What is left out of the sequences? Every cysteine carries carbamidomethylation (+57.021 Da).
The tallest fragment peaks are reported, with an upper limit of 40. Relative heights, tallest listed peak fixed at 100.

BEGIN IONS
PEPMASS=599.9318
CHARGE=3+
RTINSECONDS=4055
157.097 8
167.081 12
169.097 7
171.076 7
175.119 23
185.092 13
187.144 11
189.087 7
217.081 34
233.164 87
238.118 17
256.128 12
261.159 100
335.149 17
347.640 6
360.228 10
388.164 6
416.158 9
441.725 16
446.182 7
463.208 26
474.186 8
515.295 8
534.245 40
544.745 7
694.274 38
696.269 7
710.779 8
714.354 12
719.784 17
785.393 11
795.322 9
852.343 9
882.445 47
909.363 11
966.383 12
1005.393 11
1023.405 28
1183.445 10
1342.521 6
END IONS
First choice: LFVPSACGGGGTCAQCR
Assignment confidence: 0.99
Modifications: only the fixed ones; Backbone bonds with an ion: 13 of 16; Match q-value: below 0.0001; Taxon: Ruegeria pomeroyi; Neutral mass: 1796.774 Da; Order taken from the database: L1-F2, P4-A6
Marked peaks:
175.12,y1
335.15,y2
463.21,y3
534.25,y4
694.27,y5
347.64,y5^2+
795.32,y6
852.34,y7
909.36,y8
966.38,y9
1023.41,y10
1183.45,y11
719.78,y14^2+
261.16,b2
360.23,b3
446.18,y3-NH3
1005.39,y10-H2O
710.78,y14-H2O^2+
233.16,a2
157.10,internal-PS-CO
167.08,internal-PS-H2O
185.09,internal-PS
238.12,internal-PSA-H2O
256.13,internal-PSA
416.16,internal-PSAC

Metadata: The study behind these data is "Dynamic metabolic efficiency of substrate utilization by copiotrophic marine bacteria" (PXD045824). Species listed for the study: Alteromonas macleodii and Ruegeria pomeroyi DSS-3. Sample details: strain: DSS-3; material: cells; medium: acetate. Protein digestion was performed with trypsin. Spectrometer: Orbitrap Fusion.